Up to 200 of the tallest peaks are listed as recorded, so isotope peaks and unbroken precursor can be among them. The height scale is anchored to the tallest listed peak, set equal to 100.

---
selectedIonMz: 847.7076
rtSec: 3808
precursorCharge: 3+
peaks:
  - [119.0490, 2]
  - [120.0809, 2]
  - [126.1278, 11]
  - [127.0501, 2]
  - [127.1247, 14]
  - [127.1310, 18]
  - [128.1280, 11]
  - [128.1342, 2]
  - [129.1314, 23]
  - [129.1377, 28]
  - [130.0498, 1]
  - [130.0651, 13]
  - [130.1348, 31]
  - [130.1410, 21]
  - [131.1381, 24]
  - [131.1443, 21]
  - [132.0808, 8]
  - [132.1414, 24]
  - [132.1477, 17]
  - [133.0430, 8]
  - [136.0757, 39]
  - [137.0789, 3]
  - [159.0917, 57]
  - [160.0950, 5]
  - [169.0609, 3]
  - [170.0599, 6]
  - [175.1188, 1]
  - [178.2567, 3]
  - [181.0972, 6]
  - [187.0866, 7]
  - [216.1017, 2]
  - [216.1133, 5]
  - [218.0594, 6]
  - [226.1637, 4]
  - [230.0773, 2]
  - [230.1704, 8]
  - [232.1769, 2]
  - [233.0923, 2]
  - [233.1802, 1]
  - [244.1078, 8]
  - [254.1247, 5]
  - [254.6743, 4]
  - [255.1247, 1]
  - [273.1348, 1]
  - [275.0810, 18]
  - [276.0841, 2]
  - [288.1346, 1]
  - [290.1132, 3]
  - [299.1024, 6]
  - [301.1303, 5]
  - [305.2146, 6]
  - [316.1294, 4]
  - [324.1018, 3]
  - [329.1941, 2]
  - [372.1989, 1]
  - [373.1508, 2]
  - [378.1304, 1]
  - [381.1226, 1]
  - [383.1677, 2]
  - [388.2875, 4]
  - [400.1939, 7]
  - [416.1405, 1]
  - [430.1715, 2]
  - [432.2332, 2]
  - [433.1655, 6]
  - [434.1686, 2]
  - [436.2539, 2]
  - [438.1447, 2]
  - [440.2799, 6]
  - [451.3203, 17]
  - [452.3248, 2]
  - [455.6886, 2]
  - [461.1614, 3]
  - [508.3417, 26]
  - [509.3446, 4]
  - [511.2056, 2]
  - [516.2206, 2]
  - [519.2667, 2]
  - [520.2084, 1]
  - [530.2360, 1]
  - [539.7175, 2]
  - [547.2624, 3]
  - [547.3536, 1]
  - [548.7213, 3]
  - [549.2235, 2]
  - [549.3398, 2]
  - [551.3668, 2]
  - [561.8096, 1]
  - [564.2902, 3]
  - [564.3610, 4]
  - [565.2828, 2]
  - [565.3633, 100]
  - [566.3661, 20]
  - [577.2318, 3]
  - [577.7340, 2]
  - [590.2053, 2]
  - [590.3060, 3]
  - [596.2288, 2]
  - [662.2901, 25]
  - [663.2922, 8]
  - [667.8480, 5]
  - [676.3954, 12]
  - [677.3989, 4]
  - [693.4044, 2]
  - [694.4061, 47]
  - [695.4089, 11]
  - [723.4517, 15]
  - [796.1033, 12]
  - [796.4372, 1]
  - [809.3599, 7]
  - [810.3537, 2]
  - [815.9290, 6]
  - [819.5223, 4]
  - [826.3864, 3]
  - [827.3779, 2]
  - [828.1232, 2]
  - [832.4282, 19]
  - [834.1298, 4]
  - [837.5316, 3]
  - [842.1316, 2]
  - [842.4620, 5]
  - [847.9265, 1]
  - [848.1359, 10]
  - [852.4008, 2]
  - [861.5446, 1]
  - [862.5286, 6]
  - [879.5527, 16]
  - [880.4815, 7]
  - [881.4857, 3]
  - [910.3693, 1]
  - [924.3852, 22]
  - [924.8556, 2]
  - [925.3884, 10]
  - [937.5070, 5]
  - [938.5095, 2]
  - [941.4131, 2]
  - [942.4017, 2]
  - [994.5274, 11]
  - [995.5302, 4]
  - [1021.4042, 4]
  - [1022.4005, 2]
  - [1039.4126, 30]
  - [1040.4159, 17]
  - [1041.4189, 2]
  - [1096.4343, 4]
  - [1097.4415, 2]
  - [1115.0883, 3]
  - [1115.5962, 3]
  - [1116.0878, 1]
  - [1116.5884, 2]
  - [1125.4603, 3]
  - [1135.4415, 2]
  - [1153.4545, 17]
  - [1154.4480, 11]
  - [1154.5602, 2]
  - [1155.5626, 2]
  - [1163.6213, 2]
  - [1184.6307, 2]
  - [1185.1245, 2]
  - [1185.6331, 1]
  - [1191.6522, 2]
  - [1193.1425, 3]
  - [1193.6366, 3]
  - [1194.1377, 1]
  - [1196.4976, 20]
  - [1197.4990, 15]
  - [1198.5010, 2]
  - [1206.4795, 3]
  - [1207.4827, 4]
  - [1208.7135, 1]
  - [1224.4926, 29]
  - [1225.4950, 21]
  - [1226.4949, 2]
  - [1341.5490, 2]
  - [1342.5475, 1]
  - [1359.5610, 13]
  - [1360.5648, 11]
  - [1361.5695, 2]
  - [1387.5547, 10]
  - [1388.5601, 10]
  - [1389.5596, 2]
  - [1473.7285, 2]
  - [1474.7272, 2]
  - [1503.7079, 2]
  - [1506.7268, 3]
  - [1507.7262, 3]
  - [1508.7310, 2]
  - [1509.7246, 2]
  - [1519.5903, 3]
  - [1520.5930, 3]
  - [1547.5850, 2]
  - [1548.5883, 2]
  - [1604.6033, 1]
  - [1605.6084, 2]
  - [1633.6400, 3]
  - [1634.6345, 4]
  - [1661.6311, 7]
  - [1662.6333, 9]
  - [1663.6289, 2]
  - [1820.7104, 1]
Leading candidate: [Acetyl]-SGGRFDFDDGGAYC[Carbamidomethyl]GGWEGGK[TMTpro] (high, 99%)
Calculated mass: 2540.0987 Da
Intensity explained: 78%
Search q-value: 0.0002
Neutral mass: 2540.101 Da
Stretches of unproven order: S1-R4
Interpreted peaks:
- 565.3633: y3
- 159.0917: Imm-W
- 694.4061: y4
- 136.0757: Imm-Y
- 130.1348: reporter
- 1039.4126: b9
- 1224.4926: b12
- 129.1377: reporter
- 508.3417: y2
- 662.2901: b6
- 131.1381: reporter
- 132.1414: reporter
- 129.1314: reporter
- 924.3852: b8
- 130.1410: reporter
- 1225.4950: b12 13C
- 131.1443: reporter
- 1196.4976: a12
- 566.3661: y3 13C
- 127.1310: reporter
- 275.0810: internal-C[Carbamidomethyl]GG
- 1040.4159: b9 13C
- 132.1477: reporter
- 451.3203: y1
- 1153.4545: b11
- 1197.4990: a12 13C
- 127.1247: reporter
- 1359.5610: a13
- 676.3954: y4-H2O
- 128.1280: reporter
- 126.1278: reporter
- 695.4089: y4 13C
- 994.5274: y7
- 1154.4480: b11 13C
- 1360.5648: a13 13C
- 925.3884: b8 13C
- 1387.5547: b13
- 1388.5601: b13 13C
- 1662.6333: b16 13C
- 133.0430: Imm-C(cam)
- 244.1078: internal-GW
- 663.2922: b6 13C
- 400.1939: b4
- 880.4815: y5
- 809.3599: b7
- 1661.6311: b16
- 218.0594: internal-C[Carbamidomethyl]G
- 305.2146: tag ion
- 216.1133: internal-GW-CO
- 301.1303: internal-GGW
- 937.5070: y6
- 160.0950: Imm-W 13C
- 995.5302: y7 13C
- 1096.4343: b10
- 316.1294: internal-WE
- 254.6743: y2 2+
- 226.1637: y1 2+
- 509.3446: y2 13C
- 677.3989: y4-H2O 13C
- 1634.6345: a16 13C
- 1021.4042: b9-H2O
- 1207.4827: b12-H2O 13C
- 577.2318: b11 2+
- 324.1018: internal-YC[Carbamidomethyl]
- 1519.5903: a14
- 461.1614: internal-C[Carbamidomethyl]GGW
- 1206.4795: b12-H2O
- 169.0609: b2-H2O
- 1520.5930: a14 13C
- 1633.6400: a16
- 137.0789: Imm-Y 13C
- 547.2624: b5
- 881.4857: y5 13C
- 1125.4603: a11
- 548.7213: b10 2+
- 452.3248: y1 13C
- 430.1715: internal-GGWE
- 1226.4949: b12 13C2
- 128.1342: reporter
- 1548.5883: b14 13C
- 519.2667: a5
- 1605.6084: b15 13C
- 1097.4415: b10 13C
- 577.7340: b11 2+ 13C
- 120.0809: Imm-F
- 1361.5695: a13 13C2
- 230.0773: internal-DGG
- 539.7175: b10-H2O 2+
- 549.2235: b10 2+ 13C
- 1663.6289: b16 13C2
- 938.5095: y6 13C
- 1135.4415: b11-H2O
- 276.0841: internal-C[Carbamidomethyl]GG 13C
- 1154.5602: y8
- 373.1508: internal-GWE
- 1022.4005: b9-H2O 13C
- 1198.5010: a12 13C2
- 1155.5626: y8 13C
- 1041.4189: b9 13C2
- 1547.5850: b14
- 383.1677: b4-NH3
- 432.2332: y5-NH3 2+
- 438.1447: internal-YC[Carbamidomethyl]GG
- 1389.5596: b13 13C2
- 511.2056: b9-H2O 2+
- 288.1346: internal-WE-CO
- 530.2360: b5-NH3
- 381.1226: internal-YC[Carbamidomethyl]G
- 547.3536: y3-H2O
- 520.2084: b9 2+
- 378.1304: internal-DFD
- 1604.6033: b15
- 372.1989: a4

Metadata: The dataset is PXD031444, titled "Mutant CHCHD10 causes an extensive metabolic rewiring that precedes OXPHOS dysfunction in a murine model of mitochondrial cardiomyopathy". Sample species: Mus musculus. For digestion, trypsin was used. Fragmentation by HCD; spectra measured on Orbitrap Fusion Lumos.